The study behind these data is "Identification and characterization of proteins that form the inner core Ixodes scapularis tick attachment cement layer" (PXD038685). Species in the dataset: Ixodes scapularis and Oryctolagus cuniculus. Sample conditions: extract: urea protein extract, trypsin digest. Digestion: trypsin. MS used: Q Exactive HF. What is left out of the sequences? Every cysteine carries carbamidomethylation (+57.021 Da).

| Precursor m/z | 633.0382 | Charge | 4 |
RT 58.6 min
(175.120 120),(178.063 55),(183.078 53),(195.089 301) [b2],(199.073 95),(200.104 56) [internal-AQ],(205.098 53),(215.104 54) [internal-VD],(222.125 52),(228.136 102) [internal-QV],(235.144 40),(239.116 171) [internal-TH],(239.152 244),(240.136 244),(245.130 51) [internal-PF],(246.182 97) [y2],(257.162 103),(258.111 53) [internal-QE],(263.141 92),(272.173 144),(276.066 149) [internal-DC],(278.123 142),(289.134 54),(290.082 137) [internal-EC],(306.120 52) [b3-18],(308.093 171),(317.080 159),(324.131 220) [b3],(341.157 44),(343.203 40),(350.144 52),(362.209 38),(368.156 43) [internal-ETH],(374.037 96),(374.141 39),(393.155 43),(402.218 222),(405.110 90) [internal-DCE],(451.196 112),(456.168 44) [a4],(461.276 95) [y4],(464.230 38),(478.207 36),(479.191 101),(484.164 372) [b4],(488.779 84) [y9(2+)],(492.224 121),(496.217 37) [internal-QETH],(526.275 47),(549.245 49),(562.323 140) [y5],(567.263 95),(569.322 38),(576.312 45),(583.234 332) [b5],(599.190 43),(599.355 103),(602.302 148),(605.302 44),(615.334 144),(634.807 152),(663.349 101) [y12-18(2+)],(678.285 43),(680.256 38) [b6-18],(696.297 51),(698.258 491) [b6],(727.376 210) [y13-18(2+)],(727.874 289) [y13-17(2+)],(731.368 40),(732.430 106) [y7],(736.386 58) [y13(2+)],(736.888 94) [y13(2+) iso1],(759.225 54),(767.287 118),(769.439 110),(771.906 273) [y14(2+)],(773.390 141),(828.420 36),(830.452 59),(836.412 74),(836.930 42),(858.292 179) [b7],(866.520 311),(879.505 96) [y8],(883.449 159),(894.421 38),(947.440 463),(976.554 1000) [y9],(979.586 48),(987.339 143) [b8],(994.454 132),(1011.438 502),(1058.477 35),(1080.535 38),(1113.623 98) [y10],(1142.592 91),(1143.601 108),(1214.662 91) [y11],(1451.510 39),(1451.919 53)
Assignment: GHECVDCEAQETHPFVATSQVK
P(correct): 99%
Mods: only the fixed ones; Formula: C105H161N31O38S2; Calculated monoisotopic mass: 2528.1060 Da; Backbone bonds with an ion: 16 of 21; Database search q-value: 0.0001